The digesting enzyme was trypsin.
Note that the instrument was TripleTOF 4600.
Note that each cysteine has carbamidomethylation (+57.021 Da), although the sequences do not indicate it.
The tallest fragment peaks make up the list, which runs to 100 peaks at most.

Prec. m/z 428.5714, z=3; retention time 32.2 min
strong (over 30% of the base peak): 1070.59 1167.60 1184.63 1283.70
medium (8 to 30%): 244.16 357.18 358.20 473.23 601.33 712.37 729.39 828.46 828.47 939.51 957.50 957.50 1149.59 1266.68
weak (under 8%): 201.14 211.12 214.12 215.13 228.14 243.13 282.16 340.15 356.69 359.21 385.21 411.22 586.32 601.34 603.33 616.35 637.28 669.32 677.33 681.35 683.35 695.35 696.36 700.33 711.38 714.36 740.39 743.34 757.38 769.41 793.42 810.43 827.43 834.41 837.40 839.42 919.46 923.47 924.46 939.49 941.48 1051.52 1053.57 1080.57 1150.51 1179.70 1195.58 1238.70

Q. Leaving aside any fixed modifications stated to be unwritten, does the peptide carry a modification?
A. None.

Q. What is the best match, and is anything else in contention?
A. VNLEVQKDNPK (0.99)

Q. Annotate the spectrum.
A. 214.12 -> b2 | 228.14 -> int(NL) | 243.13 -> int(LE) | 244.16 -> y2 | 473.23 -> y4 | 601.33 -> y5 | 711.38 -> y6-H2O | 712.37 -> y6-NH3 | 729.39 -> y6 | 810.43 -> y7-H2O | 828.46 -> y7 | 939.49 -> y8-H2O | 957.50 -> y8 | 1053.57 -> y9-NH3 | 1070.59 -> y9 | 1167.60 -> y10-NH3 | 1184.63 -> y10 | 1283.70 -> p

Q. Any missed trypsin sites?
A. Number missed: 1, directly after K7.